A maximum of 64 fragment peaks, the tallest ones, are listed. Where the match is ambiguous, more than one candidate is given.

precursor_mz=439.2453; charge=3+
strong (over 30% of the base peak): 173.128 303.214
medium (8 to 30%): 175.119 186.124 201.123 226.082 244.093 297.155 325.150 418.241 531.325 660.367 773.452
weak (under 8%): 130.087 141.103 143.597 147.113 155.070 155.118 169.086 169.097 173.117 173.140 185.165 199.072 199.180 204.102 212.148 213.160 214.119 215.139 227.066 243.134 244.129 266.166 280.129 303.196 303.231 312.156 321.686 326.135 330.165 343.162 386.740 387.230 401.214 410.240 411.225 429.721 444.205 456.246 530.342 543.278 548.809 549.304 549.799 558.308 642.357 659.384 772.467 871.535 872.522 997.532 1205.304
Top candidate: SLENVLEIN(+0.98)KR
Assignment confidence: 99%
Next best: none
Elemental formula: C56H98N16O20 | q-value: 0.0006 | Neutral mass: 1314.714 Da
Peak identities: y2-NH3++ at 143.60 | a2 at 173.13 | y1 at 175.12 | int(VL-CO) at 185.17 | int(NV-CO) at 186.12 | b2 at 201.12 | int(VL) at 213.16 | int(NV) at 214.12 | int(LE-CO) at 215.14 | int(EN-H2O) at 226.08 | int(LE) at 243.13 | int(EN) at 244.09 | int(N(+0.98)K) at 244.13 | y4++ at 266.17 | y2 at 303.21 | b3-H2O at 312.16 | y5-H2O++ at 321.69 | int(ENV-H2O) at 325.15 | b3 at 330.17 | int(ENV) at 343.16 | y6++ at 387.23 | y3-NH3 at 401.21 | y3 at 418.24 | b4 at 444.21 | int(LENV) at 456.25 | y4 at 531.33 | b5 at 543.28 | y9-H2O++ at 549.30 | y9-NH3++ at 549.80 | y9++ at 558.31 | y5-H2O at 642.36 | y5 at 660.37 | y6 at 773.45 | y7 at 872.52

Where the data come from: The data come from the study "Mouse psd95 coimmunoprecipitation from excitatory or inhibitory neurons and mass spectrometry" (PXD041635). Sample source (organism): Mus musculus. Recorded for this sample: genotype: PSD95-GFP knock-in, Cre in CaMKII excitatory neurons; neuron type: excitatory; extract: GFP nanobody pull-down of PSD95 complexes. The digesting enzyme was trypsin. Acquisition details: instrument LTQ, fragmentation HCD.